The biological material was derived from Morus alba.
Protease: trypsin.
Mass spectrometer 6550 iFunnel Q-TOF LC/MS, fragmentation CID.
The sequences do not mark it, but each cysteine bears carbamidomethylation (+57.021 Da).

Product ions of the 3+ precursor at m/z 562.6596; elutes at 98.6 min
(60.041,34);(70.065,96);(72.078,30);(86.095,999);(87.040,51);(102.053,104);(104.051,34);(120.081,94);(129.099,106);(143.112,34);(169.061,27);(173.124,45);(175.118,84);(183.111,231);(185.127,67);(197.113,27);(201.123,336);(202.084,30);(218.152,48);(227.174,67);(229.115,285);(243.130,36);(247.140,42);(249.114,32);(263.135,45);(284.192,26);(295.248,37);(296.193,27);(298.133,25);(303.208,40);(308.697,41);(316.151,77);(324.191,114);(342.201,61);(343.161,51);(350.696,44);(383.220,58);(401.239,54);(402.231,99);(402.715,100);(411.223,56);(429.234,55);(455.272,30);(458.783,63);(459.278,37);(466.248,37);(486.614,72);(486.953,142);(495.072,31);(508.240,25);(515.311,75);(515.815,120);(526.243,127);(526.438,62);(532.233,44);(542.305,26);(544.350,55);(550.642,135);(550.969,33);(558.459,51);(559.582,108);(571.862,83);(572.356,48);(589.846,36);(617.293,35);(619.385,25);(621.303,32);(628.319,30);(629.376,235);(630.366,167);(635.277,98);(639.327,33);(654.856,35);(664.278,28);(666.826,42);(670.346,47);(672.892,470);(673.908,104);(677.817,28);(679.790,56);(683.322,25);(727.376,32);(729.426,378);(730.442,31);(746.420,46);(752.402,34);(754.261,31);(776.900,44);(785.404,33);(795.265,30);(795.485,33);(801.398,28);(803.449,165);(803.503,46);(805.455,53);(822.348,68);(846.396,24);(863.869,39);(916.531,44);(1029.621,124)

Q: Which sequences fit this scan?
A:
* EVLSDILLGMAAGLKR: almost certain

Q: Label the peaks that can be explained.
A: 72.078 imm(V), 86.095 imm(L/I), 102.053 a1, 104.051 imm(M), 175.118 y1, 201.123 a2, 227.174 int(IL), 229.115 b2, 303.208 y2, 316.151 int(LSD), 324.191 b3-H2O, 342.201 b3, 401.239 a4, 402.231 y8++, 411.223 b4-H2O, 429.234 b4, 515.311 y10++, 526.243 b5-H2O, 544.350 y5, 571.862 y11++, 629.376 y12++, 639.327 b6-H2O, 672.892 y13++, 729.426 y14++, 746.420 y7, 803.449 y8, 916.531 y9, 1029.621 y10

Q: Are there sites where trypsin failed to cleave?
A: 1; cleavage was missed after K15.

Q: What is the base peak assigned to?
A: Ion: imm(L/I). m/z: 86.095. Corresponds to the immonium ion of leucine or isoleucine.

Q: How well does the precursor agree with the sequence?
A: The calculated m/z is 562.6588, so the error is +1.4 ppm.